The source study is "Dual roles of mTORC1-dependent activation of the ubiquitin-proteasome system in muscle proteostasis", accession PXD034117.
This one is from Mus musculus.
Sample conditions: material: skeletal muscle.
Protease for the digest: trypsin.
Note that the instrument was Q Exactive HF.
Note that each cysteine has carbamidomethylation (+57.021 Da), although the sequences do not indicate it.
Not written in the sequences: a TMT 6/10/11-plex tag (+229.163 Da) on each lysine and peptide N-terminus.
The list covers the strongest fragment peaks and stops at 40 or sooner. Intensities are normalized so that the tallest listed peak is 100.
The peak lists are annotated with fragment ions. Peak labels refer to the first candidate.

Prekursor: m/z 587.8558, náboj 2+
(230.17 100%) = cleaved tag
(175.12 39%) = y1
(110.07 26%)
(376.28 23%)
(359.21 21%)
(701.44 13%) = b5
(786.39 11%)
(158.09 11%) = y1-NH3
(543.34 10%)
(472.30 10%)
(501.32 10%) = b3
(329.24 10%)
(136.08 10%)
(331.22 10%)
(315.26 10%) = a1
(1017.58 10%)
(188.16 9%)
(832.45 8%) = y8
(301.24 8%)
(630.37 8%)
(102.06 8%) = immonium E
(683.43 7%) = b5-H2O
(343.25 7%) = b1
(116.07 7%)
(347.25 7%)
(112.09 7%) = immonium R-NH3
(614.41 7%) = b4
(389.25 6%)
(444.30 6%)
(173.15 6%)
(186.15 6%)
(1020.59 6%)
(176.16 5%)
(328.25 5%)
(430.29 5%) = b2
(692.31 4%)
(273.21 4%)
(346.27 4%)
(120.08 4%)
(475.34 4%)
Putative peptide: ISAISVAER (confidence 0.99)
Error: +4.3 ppm
Matched intensity: 49%
Cleavages seen: 6 of 8
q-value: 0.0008
Measured neutral mass: 1173.697 Da